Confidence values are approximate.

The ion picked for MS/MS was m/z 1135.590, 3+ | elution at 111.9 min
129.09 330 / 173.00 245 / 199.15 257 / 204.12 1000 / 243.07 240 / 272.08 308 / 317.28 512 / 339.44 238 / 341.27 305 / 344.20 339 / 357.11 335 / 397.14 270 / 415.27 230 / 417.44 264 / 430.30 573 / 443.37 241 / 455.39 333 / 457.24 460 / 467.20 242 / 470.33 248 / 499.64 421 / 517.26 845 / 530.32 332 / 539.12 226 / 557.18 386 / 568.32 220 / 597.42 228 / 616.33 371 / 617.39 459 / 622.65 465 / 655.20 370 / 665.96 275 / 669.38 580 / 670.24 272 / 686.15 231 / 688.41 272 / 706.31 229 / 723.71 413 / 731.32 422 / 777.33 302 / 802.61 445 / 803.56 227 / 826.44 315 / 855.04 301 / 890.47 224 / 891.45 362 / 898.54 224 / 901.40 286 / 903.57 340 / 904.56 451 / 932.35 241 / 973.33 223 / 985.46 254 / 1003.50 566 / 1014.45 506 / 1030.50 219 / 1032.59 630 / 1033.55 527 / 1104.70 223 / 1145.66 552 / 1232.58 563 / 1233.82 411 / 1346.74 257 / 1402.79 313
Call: AMLQDM[+15.9949]AILTGGQVISEEVGLSLETADVSLLGK
Certainty: about even, 55%
Other possibilities: AM[+15.9949]LQDMAILTGGQVISEEVGLSLETADVSLLGK [about even, 45%]
Source protein: Chaperonin GroEL 2 (groEL2, A0QQU5)
Residues: 285-317
Measured neutral mass: 3403.748 Da
Matched peaks (top candidate): y2 +GK 204.12, y3 +L 317.28, y4 +L 430.30, y5 +S 517.26, y6 +V 616.33, y7 +D 731.32, y8 +A 802.61, y9 +T 903.57, y10 +E 1032.59, y11 +L 1145.66, y12 +S 1232.58, y14 +GL 1402.79, b6 706.31, b7 +A 777.33, b8 +I 890.47, b9 +L 1003.50, b10 +T 1104.70, b13 +GGQ 1346.74, y1-18 129.09, b6-18 688.41, b9-18 985.46, b20^2 or y20^2 1030.50, y8 isotope 803.56, y10 isotope 1033.55

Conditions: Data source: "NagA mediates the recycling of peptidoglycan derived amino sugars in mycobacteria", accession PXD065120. Sample organism: Mycolicibacterium smegmatis. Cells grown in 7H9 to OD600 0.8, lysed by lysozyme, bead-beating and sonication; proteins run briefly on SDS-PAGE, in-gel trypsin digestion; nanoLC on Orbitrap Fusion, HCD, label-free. Experimental condition: material: whole cells; medium: Middlebrook 7H9; time: mid-exponential phase (OD600 0.8); genotype: wild type. The protease here was trypsin. The instrument was Orbitrap Fusion. MS2 resolution: low (0.5 m/z tolerance).